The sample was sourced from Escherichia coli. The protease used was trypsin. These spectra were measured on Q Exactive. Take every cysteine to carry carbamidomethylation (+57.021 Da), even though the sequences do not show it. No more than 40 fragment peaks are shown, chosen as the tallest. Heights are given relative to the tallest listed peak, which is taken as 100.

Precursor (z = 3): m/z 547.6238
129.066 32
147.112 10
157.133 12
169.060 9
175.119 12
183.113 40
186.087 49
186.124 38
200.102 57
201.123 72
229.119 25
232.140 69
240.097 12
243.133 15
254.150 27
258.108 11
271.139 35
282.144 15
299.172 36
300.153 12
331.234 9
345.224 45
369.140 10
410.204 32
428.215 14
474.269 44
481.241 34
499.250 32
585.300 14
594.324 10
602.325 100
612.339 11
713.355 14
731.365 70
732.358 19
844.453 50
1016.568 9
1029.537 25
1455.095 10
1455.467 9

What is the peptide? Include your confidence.
EVAQAIGQLEQELGR 0.99

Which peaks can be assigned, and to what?
175.119 y1, 186.087 int(GQ), 200.102 int(AQ), 201.123 a2, 229.119 b2, 232.140 y2, 240.097 int(EQ-H2O), 243.133 int(LE), 258.108 int(EQ), 271.139 int(AQA), 282.144 b3-H2O, 299.172 int(VAQ), 300.153 b3, 345.224 y3, 410.204 b4-H2O, 428.215 b4, 474.269 y4, 481.241 b5-H2O, 499.250 b5, 585.300 y5-NH3, 594.324 b6-H2O, 602.325 y5, 612.339 b6, 713.355 y6-H2O, 731.365 y6, 844.453 y7, 1029.537 y9

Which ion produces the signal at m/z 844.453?
Assignment for m/z 844.453: y7, i.e. the last 7 residues (LEQELGR), charge 1+.

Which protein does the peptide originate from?
RNA polymerase sigma factor FliA (fliA, P0AEM8), residues 99 to 113.

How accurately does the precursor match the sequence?
The calculated value is m/z 547.6249, and the resulting error is -2.1 ppm.